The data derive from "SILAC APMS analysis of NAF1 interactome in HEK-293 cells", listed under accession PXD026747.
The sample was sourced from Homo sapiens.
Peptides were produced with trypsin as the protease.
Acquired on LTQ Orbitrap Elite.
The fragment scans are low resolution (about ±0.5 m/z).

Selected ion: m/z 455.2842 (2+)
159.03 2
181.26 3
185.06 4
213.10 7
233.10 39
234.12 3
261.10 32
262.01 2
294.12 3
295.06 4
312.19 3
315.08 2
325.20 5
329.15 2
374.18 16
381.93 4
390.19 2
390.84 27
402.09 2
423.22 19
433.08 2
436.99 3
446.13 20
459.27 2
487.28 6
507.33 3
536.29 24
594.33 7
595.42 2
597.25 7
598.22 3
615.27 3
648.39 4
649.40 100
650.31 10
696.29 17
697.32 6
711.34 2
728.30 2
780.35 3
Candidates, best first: {"FILIQNR(+6)": "99%"}
Mods: a heavy SILAC label on R7
Molecular formula: C36[13C]6H70N12O10
Calculated monoisotopic mass: 908.5539 Da
Mass error: -0.1 ppm
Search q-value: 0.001
From protein: AP-2 complex subunit sigma (AP2S1, P53680)
Protein positions: 4-10
Residues whose order the peaks leave open: N6-R7
Peak identities:
295.06,y2
423.22,y3
536.29,y4
649.40,y5
325.20,y5^2
381.93,y6^2
261.10,b2
374.18,b3
487.28,b4
615.27,b5
597.25,b5-H2O
711.34,b6-H2O
233.10,a2
446.13,prec-H2O^2
650.31,y5 iso1